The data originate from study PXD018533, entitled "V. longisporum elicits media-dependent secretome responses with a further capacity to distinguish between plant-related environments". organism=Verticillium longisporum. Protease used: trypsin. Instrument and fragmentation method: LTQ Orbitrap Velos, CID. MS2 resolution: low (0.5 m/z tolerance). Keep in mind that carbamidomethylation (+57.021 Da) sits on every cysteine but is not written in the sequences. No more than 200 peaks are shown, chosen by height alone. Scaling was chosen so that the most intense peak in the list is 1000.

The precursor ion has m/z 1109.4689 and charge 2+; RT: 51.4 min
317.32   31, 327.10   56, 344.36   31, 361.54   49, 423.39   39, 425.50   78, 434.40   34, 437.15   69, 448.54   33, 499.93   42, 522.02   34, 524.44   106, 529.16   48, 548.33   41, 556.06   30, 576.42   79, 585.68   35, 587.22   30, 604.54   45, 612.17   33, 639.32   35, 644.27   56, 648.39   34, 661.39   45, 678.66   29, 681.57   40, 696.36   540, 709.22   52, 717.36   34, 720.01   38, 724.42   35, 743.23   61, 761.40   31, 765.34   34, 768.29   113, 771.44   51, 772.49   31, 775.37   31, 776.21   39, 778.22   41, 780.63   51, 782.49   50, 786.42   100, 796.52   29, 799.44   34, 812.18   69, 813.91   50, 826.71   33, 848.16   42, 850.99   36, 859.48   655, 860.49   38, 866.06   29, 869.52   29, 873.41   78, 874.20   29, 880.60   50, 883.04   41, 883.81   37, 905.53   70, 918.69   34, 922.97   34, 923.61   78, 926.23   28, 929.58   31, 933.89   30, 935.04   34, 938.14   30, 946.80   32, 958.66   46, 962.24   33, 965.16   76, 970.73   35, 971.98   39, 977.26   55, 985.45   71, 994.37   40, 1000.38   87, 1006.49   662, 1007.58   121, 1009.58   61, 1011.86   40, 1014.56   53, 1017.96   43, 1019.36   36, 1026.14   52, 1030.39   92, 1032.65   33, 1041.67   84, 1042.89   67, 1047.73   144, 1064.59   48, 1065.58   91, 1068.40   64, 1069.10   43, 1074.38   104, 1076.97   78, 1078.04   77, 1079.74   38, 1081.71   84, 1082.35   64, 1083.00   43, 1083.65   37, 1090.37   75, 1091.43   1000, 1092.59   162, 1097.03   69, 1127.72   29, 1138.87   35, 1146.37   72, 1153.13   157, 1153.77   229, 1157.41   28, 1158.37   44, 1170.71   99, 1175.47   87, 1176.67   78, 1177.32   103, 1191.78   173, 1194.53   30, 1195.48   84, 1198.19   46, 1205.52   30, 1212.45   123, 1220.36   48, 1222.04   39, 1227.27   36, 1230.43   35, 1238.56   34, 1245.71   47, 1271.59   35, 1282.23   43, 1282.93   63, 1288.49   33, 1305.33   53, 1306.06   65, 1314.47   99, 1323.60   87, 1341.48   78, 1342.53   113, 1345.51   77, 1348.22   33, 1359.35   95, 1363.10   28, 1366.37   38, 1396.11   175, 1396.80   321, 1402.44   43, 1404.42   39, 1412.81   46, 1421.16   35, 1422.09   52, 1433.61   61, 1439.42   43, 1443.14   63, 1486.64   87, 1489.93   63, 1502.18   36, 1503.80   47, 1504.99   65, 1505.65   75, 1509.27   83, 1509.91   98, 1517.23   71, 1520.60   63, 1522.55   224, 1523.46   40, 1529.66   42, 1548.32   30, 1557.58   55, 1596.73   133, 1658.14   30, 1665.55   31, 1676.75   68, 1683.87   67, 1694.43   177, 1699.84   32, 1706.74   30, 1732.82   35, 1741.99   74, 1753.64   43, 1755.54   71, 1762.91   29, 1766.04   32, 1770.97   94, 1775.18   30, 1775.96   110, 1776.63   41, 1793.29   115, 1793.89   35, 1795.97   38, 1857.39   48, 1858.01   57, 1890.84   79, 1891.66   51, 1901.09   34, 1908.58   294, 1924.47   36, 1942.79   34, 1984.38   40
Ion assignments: 1006.49 (y8) | 859.48 (y7) | 696.36 (y6) | 1396.80 (y11) | 1908.58 (b17) | 1153.77 (y9) | 1522.55 (b13) | 1694.43 (b15) | 1596.73 (y13) | 1212.45 (b11) | 1007.58 (y8 isotope) | 1342.53 (b12-NH3) | 524.44 (y4) | 1509.91 (y12) | 1359.35 (b12) | 1770.97 (y15) | 1065.58 (b10) | 1195.48 (b11-NH3) | 1505.65 (b13-NH3) | 709.22 (b7) | 1523.46 (b13 isotope) | 860.49 (y7 isotope) | 639.32 (y5) | 1194.53 (b11-H2O)
First choice: CEASSSSLNEFFYGDVDYK (near certain)
Formula: C97H136N22O36S; Monoisotopic mass: 2216.9208 Da; Share of listed intensity explained: 30%; Backbone bonds with an ion: 11 of 18; Observed mass: 2216.923 Da; Order not shown by the fragments: C1-S4, N9-E10, V16-D17, Y18-K19